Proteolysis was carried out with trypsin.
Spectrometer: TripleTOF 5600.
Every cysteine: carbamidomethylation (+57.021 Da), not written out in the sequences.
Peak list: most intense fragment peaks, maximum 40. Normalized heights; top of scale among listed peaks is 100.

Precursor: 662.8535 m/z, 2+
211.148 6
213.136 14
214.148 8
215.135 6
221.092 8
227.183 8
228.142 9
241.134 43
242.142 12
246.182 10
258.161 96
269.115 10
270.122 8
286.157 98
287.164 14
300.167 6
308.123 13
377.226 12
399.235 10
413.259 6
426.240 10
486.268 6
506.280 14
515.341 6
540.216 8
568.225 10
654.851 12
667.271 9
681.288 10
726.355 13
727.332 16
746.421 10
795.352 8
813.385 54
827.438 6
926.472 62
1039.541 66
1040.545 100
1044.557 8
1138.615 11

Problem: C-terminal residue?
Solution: It is lysine (K).

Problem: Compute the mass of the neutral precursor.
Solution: 1323.692 Da, calculated as (m/z − 1.00728) × 2.

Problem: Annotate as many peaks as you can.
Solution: y_2 +VK (246.182), y_3 +M (377.226), y_6 +GYE (726.355), y_7 +S (813.385), y_8 +L (926.472), y_9 +I (1039.541), y_10 +V (1138.615), b_2 +WV (286.157), b_3 +I (399.235), a_2 (258.161), internal GY (221.092)

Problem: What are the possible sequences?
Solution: WVILSGYEMVK
Confidence in the match: secure, 99%
Close rivals: none

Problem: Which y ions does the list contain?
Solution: y2, y3, y6, y7, y8, y9 and y10.